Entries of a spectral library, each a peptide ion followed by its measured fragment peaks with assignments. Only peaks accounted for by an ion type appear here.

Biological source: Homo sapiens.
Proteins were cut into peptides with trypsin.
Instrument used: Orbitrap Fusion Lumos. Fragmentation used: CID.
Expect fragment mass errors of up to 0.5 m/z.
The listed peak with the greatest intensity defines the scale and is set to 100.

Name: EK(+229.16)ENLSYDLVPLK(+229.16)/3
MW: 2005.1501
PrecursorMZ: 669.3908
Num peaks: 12
293.8 10 y_3++
376.2 4 y_1+
489.4 3 y_2+
586.4 100 y_3+
587.4 40 y_3+ isotope
604.7 3 b_8++
685.4 5 y_4+
686.5 1 y_4+ isotope
710.8 58 b_10++
816.1 3 b_12++
1420.8 3 b_10+
1421.8 3 b_10+ isotope
Posterior probability: 0.99